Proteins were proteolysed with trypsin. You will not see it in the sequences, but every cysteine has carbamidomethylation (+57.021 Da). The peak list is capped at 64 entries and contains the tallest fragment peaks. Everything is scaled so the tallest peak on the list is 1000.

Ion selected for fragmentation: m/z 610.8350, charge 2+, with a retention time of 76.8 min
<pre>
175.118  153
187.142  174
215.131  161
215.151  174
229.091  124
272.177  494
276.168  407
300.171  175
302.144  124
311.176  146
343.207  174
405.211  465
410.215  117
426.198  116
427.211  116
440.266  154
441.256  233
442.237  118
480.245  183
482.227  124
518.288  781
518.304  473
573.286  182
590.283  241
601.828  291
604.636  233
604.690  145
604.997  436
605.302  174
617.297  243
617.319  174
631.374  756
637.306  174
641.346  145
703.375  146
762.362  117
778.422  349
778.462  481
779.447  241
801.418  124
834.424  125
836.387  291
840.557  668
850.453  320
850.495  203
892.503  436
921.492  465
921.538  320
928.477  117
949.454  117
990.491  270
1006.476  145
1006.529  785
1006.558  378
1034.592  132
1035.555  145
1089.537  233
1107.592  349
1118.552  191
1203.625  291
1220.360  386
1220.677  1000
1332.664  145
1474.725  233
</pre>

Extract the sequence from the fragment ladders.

Converting the precursor at m/z 610.8350 (2+) to neutral mass gives 1219.655 Da.

Here is the y series, read from the C-terminus and starting from water plus a proton (19.018):
y1 175.118: +156.100 = R
y2 276.168: +101.050 = T
y3 405.211: +129.043 = E
y4 518.288: +113.077 = L/I
y5 631.374: +113.086 = L/I
y7 892.503: +261.129 = a gap (could be F + N, in either order)
y8 1006.529: +114.026 = N
y9 1107.592: +101.063 = T
Between the last y ion and the whole peptide (MH+): 113.07 = L/I

b-ion series, N-terminus onward, starting at 1.007 (a proton):
b? 590.283: +589.276 = unidentified residues
b? 703.375: +113.092 = L/I

Together the steps give LTN{261.129}LLETR, with each open stretch written as its mass. I and L are not distinguished.

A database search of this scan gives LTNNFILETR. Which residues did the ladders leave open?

261.129 Da is NF, whose residues add up to 261.111.
Peptide mass: 1219.656 Da (calculated).

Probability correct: 0.99
Peak assignments:
175.118  y1
187.142  a2
276.168  y2
311.176  b3-H2O
405.211  y3
426.198  b4-NH3
518.288  y4
590.283  b5
601.828  precursor-H2O++
631.374  y5
703.375  b6
892.503  y7
928.477  b8-NH3
1006.529  y8
1107.592  y9